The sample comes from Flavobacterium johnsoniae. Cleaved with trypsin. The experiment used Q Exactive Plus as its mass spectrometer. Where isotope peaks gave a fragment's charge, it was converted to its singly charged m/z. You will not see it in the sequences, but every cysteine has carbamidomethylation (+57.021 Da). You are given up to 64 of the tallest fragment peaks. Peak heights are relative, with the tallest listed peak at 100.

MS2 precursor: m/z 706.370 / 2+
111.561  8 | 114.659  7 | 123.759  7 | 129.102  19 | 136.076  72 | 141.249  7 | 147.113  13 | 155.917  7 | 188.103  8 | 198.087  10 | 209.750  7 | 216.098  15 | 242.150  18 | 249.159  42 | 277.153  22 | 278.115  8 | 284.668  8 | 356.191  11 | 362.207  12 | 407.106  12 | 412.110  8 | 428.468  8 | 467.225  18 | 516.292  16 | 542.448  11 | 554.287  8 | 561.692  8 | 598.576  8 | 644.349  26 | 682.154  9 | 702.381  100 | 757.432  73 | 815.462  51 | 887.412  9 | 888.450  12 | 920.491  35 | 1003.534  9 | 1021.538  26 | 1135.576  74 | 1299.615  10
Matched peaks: [(516.292, "y4+"), (644.349, "y5+"), (757.432, "y6+"), (920.491, "y7+"), (1021.538, "y8+"), (1135.576, "y9+"), (277.153, "b2+"), (1003.534, "y8-H2O+"), (249.159, "a2+"), (188.103, "internal NT-CO"), (198.087, "internal NT-H2O"), (216.098, "internal NT"), (242.150, "internal LQ"), (278.115, "internal YN"), (356.191, "internal QLN"), (136.076, "Imm-Y")]
Candidate sequences:
  IYNTYLQLNNR 99%
Mods: none
Formula: C63H98N18O19
Theoretical neutral mass: 1410.7256 Da
Matched intensity: 56%
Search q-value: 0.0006
Neutral mass: 1410.725 Da